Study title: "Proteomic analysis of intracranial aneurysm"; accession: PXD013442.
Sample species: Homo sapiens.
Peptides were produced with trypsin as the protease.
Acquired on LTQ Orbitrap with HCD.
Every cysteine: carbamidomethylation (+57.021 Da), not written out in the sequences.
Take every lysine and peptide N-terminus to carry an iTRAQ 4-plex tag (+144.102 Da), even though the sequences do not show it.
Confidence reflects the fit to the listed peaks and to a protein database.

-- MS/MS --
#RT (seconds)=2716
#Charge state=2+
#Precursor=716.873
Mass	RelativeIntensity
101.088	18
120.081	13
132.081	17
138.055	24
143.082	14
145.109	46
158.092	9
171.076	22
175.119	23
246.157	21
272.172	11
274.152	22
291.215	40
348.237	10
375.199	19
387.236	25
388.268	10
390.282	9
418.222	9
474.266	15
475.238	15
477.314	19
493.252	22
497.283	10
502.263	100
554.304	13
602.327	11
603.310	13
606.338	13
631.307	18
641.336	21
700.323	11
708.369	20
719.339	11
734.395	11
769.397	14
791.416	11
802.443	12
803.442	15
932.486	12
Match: ELDESLQVAER (prob. 99%)
Modifications: only the fixed ones
Monoisotopic mass: 1431.7327 Da
Share of listed intensity explained: 46%
Bonds covered: 8 of 10
From protein: Clusterin (CLU, P10909)
Position in protein: 326-336
Species: Homo sapiens
Annotated peaks:
145.109,intact tag
158.092,y1-NH3
175.119,y1
246.157,a1
274.152,b1
375.199,y3
387.236,b2
474.266,y4
502.263,b3
602.327,y5
603.310,a4
631.307,b4
700.323,b5-H2O
802.443,y7